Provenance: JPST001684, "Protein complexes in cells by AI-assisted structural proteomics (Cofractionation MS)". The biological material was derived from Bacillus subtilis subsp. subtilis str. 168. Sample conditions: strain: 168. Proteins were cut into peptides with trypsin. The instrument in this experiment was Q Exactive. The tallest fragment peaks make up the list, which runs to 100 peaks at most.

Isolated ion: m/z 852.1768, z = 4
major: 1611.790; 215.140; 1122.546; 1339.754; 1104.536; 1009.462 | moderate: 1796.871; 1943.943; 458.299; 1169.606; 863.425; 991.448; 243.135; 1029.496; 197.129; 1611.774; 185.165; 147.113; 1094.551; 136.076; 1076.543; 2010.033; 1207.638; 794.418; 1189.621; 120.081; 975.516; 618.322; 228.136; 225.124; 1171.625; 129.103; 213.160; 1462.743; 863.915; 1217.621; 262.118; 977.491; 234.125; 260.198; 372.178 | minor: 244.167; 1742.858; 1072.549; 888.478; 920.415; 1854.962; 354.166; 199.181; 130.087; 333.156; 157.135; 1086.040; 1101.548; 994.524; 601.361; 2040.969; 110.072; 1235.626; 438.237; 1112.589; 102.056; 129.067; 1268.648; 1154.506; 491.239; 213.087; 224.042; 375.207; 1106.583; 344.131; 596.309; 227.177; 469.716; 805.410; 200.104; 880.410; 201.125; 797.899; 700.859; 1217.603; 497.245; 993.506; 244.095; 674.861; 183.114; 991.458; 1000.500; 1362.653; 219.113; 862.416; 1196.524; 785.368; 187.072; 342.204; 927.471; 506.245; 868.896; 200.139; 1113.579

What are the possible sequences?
{"EIEADKHDAIILNFANPDMVGHSGMVE[Methyl]PTIK": 0.90}

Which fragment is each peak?
a1 = 102.056, imm. H = 110.072, imm. F = 120.081, y1-H2O = 129.103, y1-NH3 = 130.087, y1 = 147.113, int. AD = 187.072, int. II-CO = 199.181, int. LN-CO = 200.139, int. PD = 213.087, a2 = 215.140, int. FA = 219.113, b2-H2O = 225.124, int. II = 227.177, int. LN = 228.136, int. NF-CO = 234.125, b2 = 243.135, y2 = 260.198, int. NF = 262.118, int. NFA = 333.156, y6-NH3(2+) = 342.204, int. PDM = 344.131, b3-H2O = 354.166, b3 = 372.178, int. LNF = 375.207, y4 = 458.299, b8(2+) = 469.716, y5 = 601.361, b11(2+) = 618.322, b12(2+) = 674.861, b14(2+) = 805.410, y16(2+) = 863.425, b8-H2O = 920.415, y9 = 975.516, b9-H2O = 991.448, b9 = 1009.462, y19(2+) = 1029.496, y20(2+) = 1086.040, a10 = 1094.551, b10-H2O = 1104.536, y10 = 1112.589, b10 = 1122.546, y11 = 1169.606, a11 = 1207.638, b11-H2O = 1217.621, b11 = 1235.626, y15 = 1611.790, y17 = 1796.871, y18 = 1943.943, y19-NH3 = 2040.969

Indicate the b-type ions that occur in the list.
b2, b3, b8, b9, b10, b11, b12 and b14.

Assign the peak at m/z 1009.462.
The peak at m/z 1009.462 is b9: the first 9 residues (EIEADKHDA), charge 1+.